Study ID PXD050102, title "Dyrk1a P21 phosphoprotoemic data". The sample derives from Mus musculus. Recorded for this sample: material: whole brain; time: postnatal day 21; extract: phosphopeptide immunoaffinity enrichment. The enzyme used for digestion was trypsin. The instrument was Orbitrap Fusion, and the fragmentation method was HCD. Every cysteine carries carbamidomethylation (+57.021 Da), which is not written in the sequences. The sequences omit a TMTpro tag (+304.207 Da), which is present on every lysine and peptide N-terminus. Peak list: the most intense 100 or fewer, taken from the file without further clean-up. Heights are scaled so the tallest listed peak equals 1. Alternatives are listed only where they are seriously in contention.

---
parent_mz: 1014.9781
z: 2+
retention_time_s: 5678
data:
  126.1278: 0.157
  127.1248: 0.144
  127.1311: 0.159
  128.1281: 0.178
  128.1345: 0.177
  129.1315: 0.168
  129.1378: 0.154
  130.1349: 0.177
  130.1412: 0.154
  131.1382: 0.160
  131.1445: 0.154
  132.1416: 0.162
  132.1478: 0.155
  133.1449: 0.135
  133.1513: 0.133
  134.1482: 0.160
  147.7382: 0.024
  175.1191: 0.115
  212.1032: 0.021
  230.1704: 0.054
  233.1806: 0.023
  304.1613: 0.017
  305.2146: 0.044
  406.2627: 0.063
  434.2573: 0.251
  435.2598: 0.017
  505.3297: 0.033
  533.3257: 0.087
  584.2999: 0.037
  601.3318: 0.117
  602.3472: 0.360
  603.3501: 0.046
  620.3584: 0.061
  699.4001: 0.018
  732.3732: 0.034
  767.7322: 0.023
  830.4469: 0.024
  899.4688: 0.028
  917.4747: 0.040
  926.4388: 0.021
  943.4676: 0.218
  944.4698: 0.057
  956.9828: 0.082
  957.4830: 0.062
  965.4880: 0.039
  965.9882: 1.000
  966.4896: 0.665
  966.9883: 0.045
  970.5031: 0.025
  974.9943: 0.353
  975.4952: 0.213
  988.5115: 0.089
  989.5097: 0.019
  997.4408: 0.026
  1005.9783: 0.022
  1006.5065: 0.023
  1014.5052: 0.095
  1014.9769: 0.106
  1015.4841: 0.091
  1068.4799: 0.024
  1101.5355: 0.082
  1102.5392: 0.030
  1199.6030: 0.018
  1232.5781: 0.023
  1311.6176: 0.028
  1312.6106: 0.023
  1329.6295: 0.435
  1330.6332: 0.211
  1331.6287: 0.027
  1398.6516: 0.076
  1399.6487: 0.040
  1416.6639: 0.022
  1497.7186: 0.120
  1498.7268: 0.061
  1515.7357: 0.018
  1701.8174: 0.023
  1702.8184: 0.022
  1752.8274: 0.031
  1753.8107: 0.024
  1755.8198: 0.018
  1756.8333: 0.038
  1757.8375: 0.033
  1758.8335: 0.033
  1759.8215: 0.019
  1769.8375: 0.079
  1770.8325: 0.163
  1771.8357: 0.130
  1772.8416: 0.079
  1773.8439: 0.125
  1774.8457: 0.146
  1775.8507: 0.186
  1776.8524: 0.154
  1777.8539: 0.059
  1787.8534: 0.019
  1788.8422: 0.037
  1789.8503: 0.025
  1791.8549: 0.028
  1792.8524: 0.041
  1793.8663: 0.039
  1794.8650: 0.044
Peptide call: EVS(+79.97)PMSAPNMPSIER
ID confidence: 99%
Calculated mass: 2027.9382 Da
Precursor mass error: +1.7 ppm
Matched intensity: 73%
Bonds covered: 10 of 14
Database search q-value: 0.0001
Protein: Voltage-dependent R-type calcium channel subunit alpha-1E (Cacna1e, Q61290)
Observed mass: 2027.942 Da
Peak annotations: reporter ion 126.1278, reporter ion 127.1248, reporter ion 127.1311, reporter ion 128.1281, reporter ion 128.1345, reporter ion 129.1315, reporter ion 129.1378, reporter ion 130.1349, reporter ion 130.1412, reporter ion 131.1382, reporter ion 131.1445, reporter ion 132.1416, reporter ion 132.1478, reporter ion 133.1449, reporter ion 133.1513, reporter ion 134.1482, y1 175.1191, int. PN 212.1032, y2 304.1613, whole tag 305.2146, a1 406.2627, b1 434.2573, b1 13C 435.2598, a2 505.3297, b2 533.3257, y5-NH3 584.2999, y5 601.3318, b3-H3PO4 602.3472, b3-H3PO4 13C 603.3501, b4-H3PO4 699.4001, y6 732.3732, b5-H3PO4 830.4469, b6-H3PO4 917.4747, y8-NH3 926.4388, y8 943.4676, y8 13C 944.4698, precursor-H3PO4^2+ 965.9882, precursor-H3PO4^2+ 13C 966.4896, precursor-H3PO4^2+ 13C2 966.9883, b7-H3PO4 988.5115, b7-H3PO4 13C 989.5097, b6-H2O 997.4408, precursor-H2O^2+ 1005.9783, precursor^2+ 1014.9769, precursor^2+ 13C 1015.4841, b7-H2O 1068.4799, y10 1101.5355, y10 13C 1102.5392, b9-H3PO4 1199.6030, y11 1232.5781, y12-H2O 1311.6176, y12-H2O 13C 1312.6106, y12 1329.6295, y12 13C 1330.6332, y12 13C2 1331.6287, y13-H3PO4 1398.6516, y13-H3PO4 13C 1399.6487, y14-H3PO4 1497.7186, y14-H3PO4 13C 1498.7268